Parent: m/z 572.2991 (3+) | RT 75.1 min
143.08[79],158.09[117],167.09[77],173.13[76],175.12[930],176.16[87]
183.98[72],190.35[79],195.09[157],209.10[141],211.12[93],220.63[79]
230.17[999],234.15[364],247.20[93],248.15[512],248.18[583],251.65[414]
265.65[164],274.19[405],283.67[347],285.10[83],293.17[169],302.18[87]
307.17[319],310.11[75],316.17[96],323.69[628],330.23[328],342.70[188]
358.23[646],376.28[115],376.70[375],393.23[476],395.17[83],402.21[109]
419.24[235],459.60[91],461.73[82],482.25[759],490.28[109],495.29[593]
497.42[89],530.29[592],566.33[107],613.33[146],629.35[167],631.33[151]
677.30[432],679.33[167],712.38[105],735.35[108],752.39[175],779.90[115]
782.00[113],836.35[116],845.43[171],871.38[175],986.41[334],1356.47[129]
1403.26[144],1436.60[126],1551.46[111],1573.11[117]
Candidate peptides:
1. [TMT6plex]-QHAADTSEARPFR [0.99]
Theoretical neutral mass: 1713.8750 Da
Precursor error: +0.3 ppm
Explained intensity: 50%
Cleavages seen: 7 of 12
Source protein: SPATS2-like protein (SPATS2L, Q9NUQ6)
Protein's organism: Homo sapiens
Matched peaks:
y1: 175.12
y3: 419.24
y5^2: 323.69
y8^2: 482.25
y12^2: 679.33
b1: 358.23
b2: 495.29
b2^2: 248.15
b3: 566.33
b3^2: 283.67
b5: 752.39
b5^2: 376.70
y1-NH3: 158.09
y3-NH3: 402.21
y5-NH3: 629.35
y7-NH3: 845.43
b7-H2O^2: 461.73
a1: 330.23
int(AA): 143.08
int(HA): 209.10
int(HAAD): 395.17
cleaved tag: 230.17

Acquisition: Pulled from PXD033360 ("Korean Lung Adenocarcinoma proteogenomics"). Sample origin: Homo sapiens. The sample: material: lung tissue; clinical group: never-smoker lung adenocarcinoma without EGFR or ALK alteration; extract: tryptic peptides, high-pH reversed-phase fraction, global proteome; fraction: 20. Enzymatic digestion was performed using trypsin. Peptides were fragmented with HCD and the spectra were recorded on Q Exactive.